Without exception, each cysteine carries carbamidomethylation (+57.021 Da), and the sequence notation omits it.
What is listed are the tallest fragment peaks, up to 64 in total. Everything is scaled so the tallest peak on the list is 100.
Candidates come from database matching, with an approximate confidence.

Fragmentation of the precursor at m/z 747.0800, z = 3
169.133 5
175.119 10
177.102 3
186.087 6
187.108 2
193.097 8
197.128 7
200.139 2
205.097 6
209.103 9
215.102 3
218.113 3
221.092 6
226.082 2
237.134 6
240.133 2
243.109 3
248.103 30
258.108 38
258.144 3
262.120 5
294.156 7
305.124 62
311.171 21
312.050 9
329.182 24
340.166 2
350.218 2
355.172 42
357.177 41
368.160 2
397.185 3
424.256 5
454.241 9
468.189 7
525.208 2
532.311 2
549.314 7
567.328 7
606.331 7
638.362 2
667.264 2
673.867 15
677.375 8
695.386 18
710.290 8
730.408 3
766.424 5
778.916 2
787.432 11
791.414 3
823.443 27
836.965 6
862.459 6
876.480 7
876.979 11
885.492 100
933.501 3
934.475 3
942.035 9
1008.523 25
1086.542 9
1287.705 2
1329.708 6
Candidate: (carb)-VDVIPVNLPGEHGQRLPISR (90%)
Calculated monoisotopic mass: 2238.2233 Da | Mass error: -2.3 ppm | Protein: Fibronectin (FN1, P02751) | Residues: 939-958 | Protein's organism: Homo sapiens
Peak assignments: 885.492 is y16^2+; 357.177 is b3; 258.108 is b2; 329.182 is a3; 311.171 is internal PVN; 673.867 is y12^2+; 787.432 is y14^2+; 876.979 is y16-NH3^2+; 175.119 is y1; 942.035 is y17^2+; 876.480 is b8-NH3; 197.128 is internal PV; 1329.708 is y12-NH3; 836.965 is y15^2+; 186.087 is internal GQ; 169.133 is internal PV-CO; 424.256 is internal IPVN; 730.408 is y13^2+; 215.102 is internal DV; 778.916 is y14-NH3^2+; 187.108 is internal DV-CO; 532.311 is y9^2+

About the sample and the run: Origin (species): Homo sapiens. The sample: material: lung tissue; clinical group: lung squamous cell carcinoma tumor; method: label-free LC-MS/MS, Q Exactive, basic reversed-phase fractionation; fraction: bRPLC fraction 05. Digestion: trypsin. Fragment ions were generated by HCD.